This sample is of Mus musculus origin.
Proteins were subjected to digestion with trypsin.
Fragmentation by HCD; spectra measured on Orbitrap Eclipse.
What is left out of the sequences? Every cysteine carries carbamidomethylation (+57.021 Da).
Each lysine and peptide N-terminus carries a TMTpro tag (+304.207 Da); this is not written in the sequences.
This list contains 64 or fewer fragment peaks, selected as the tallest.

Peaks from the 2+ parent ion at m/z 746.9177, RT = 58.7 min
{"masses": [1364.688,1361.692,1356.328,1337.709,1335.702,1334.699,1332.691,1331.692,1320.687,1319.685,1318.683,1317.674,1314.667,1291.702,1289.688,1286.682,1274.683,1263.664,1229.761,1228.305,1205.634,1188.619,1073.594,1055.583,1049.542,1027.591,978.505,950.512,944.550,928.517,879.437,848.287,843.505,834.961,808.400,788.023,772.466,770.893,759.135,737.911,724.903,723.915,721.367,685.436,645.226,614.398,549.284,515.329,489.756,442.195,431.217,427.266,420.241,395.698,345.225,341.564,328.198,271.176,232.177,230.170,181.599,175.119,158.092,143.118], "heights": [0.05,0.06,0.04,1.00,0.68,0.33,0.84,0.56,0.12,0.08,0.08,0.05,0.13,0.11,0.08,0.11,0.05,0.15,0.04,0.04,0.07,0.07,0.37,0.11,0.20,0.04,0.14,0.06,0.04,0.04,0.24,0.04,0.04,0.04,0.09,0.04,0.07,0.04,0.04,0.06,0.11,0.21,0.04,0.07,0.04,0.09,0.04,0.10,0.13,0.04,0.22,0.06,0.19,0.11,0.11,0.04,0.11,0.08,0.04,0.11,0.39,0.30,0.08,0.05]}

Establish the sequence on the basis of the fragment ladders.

The precursor's neutral mass is 1491.821 Da, given m/z 746.9177 and charge 2+.

y series (read from the C-terminus; start 19.018, water plus a proton):
y1 175.119: +156.101 = R
y3 345.225: +170.106 = a gap that may be A + V, or G + L/I (this step gives no order)
y5 515.329: +170.104 = a gap that may be A + V, or G + L/I (this step gives no order)
y6 614.398: +99.069 = V
y7 685.436: +71.038 = A
y8 772.466: +87.030 = S
y9 843.505: +71.039 = A
y10 944.550: +101.045 = T
y11 1073.594: +129.044 = tentatively E
Spacing between the final y ion and MH+: 419.23 = D with the terminal +304.21

From a start of one proton (1.007), the b ions read from the N-terminal end:
b1 420.241: +419.234 = D with the terminal +304.21
b2 549.284: +129.043 = tentatively E
b4 721.367: +172.083 = a gap that may be A + T (this step gives no order)
b5 808.400: +87.033 = S
b6 879.437: +71.037 = A
b7 978.505: +99.068 = V
b8 1049.542: +71.037 = A
b? 1205.634: +156.092 = a gap that may be R, or G + V (this step gives no order)
MH+ minus water minus the last b ion: 269.18 = a gap that may be L/I + R (this step gives no order)

The complement of y 345.225 lies 99.07 from b 1049.542: V
The complement of y 345.225 lies 57.02 from b 1205.634: G
The complement of y 175.119 lies 113.08 from b 1205.634: L/I

Partial sequence: D[129.043]TASAVAVGLR. L stands for leucine or isoleucine, which have the same mass.

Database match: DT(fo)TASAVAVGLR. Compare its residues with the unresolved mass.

T(fo) accounts for the 129.043 gap (calc. 129.043).
The whole peptide comes to 1491.822 Da, against 1491.821 measured.

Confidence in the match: very likely
Ion assignments:
- y1-NH3, 158.092
- y1, 175.119
- y2-NH3, 271.176
- y3-NH3, 328.198
- y3, 345.225
- b1, 420.241
- y4-NH3, 427.266
- y5, 515.329
- b2, 549.284
- y6, 614.398
- y7, 685.436
- b4, 721.367
- precursor-H2O++, 737.911
- y8, 772.466
- b5, 808.400
- y9, 843.505
- b6, 879.437
- y10, 944.550
- a7, 950.512
- b7, 978.505
- b8, 1049.542
- y11-H2O, 1055.583
- y11, 1073.594
- b10, 1205.634